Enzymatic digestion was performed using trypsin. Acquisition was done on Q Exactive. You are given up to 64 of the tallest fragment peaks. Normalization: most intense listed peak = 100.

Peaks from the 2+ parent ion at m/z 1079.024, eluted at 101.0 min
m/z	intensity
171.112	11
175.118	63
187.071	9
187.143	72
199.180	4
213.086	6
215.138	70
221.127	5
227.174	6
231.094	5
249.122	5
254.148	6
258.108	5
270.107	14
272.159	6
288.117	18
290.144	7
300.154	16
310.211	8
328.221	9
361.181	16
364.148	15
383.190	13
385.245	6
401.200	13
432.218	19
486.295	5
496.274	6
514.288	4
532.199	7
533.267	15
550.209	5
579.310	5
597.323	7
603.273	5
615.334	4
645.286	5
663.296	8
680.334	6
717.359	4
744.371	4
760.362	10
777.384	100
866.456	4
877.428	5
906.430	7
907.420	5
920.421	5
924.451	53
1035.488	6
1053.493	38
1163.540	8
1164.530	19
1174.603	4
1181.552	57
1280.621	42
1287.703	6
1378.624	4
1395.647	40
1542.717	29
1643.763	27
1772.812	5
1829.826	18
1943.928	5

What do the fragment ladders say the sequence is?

The precursor ion at m/z 1079.024 carries charge 2+, so its neutral mass is 2156.033 Da.

The y ladder begins at 19.018 (water plus a proton) and is read from the C-terminus:
y1 175.118: +156.100 = R
y2 290.144: +115.026 = D
y3 361.181: +71.037 = A
y4 432.218: +71.037 = A
y5 533.267: +101.049 = T
y6 680.334: +147.067 = F
y7 777.384: +97.050 = P
y8 924.451: +147.067 = F
y9 1053.493: +129.042 = E
y10 1181.552: +128.059 = Q
y11 1280.621: +99.069 = V
y12 1395.647: +115.026 = D
y13 1542.717: +147.070 = F
y14 1643.763: +101.046 = T
y15 1772.812: +129.049 = E
y16 1829.826: +57.014 = G
Remainder from the last y ion to MH+: 327.21 = an unread stretch

The b ions, taken from the N-terminus, build up from a proton (1.007):
b2 215.138: +214.131 = a gap that may be L/I + T (this step gives no order)
b3 328.221: +113.083 = L/I
b4 385.245: +57.024 = G
b5 514.288: +129.043 = E
b6 615.334: +101.046 = T
b8 877.428: +262.094 = a gap that may be D + F, or M + M (this step gives no order)

Reading, N- to C-terminus: (214.131 Da)LGETFDVQEFPFTAADR (unresolved stretches are given as masses). L is written for L/I.

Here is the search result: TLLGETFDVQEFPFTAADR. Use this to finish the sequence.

TL weighs 214.132, for the gap of 214.131.
Calculated mass 2156.043 Da; observed 2156.033 Da.

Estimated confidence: 0.99
Fragment matches: 171.112 (internal LG); 175.118 (y1); 187.071 (internal GE); 187.143 (a2); 199.180 (internal LL-CO); 215.138 (b2); 221.127 (internal TF-CO); 227.174 (internal LL); 249.122 (internal TF); 258.108 (internal QE); 270.107 (internal GET-H2O); 288.117 (internal GET); 290.144 (y2); 300.154 (internal LGE); 310.211 (b3-H2O); 328.221 (b3); 361.181 (y3); 364.148 (internal TFD); 385.245 (b4); 401.200 (internal LGET); 432.218 (y4); 496.274 (b5-H2O); 514.288 (b5); 533.267 (y5); 597.323 (b6-H2O); 603.273 (internal PFTAAD); 615.334 (b6); 680.334 (y6); 760.362 (y7-NH3); 777.384 (y7); 877.428 (b8); 907.420 (y8-NH3); 924.451 (y8); 1035.488 (y9-H2O); 1053.493 (y9); 1163.540 (y10-H2O); 1164.530 (y10-NH3); 1181.552 (y10); 1280.621 (y11); 1378.624 (y12-NH3); 1395.647 (y12); 1542.717 (y13); 1643.763 (y14); 1772.812 (y15); 1829.826 (y16)